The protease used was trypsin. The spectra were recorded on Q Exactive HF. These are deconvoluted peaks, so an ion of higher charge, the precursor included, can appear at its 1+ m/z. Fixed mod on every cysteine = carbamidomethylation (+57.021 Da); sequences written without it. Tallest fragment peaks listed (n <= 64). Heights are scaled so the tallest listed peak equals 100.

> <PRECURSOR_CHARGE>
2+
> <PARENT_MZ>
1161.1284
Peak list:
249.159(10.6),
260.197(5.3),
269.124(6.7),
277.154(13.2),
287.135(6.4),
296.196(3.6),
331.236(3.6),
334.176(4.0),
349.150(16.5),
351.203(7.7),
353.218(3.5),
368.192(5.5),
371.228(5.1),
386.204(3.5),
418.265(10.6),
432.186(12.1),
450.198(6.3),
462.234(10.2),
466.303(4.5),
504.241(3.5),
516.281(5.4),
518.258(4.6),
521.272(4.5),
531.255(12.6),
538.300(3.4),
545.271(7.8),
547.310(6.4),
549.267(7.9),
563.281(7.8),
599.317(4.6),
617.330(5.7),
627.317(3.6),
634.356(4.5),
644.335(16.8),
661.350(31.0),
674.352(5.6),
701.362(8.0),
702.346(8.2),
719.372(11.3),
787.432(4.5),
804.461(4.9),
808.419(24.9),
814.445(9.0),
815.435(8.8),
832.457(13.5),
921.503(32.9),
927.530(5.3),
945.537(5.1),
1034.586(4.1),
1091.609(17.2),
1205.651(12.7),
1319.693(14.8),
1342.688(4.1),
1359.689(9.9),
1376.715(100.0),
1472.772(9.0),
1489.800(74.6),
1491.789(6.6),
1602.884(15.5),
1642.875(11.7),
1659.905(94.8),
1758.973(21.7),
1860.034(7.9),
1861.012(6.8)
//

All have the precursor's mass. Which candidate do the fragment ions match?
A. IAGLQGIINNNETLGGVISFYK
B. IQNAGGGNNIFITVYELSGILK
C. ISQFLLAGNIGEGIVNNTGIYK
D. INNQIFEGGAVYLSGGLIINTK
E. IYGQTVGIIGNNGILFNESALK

IYGQTVGIIGNNGILFNESALK, listed as E. Matches (b and y ions) = 0 for A, 1 for B, 1 for C, 0 for D and 24 for E.

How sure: secure
Ion assignments:
a2	249.16
y2	260.20
int GQT-H2O	269.12
b2	277.15
int GQT	287.14
y3	331.24
b3	334.18
int YGQ	349.15
int TVGI	371.23
int GQTV	386.20
y4	418.27
int YGQT	450.20
b4	462.23
b5-H2O	545.27
y5	547.31
b5	563.28
b6-H2O	644.34
y6	661.35
b7-H2O	701.36
b7-NH3	702.35
b7	719.37
a8	804.46
y7	808.42
b8-H2O	814.45
b8-NH3	815.44
b8	832.46
y8	921.50
b9-H2O	927.53
b9	945.54
y9	1034.59
y10	1091.61
y11	1205.65
y12	1319.69
y13-NH3	1359.69
y13	1376.72
y14-NH3	1472.77
y14	1489.80
y15	1602.88
y16	1659.91
y17	1758.97
y18	1860.03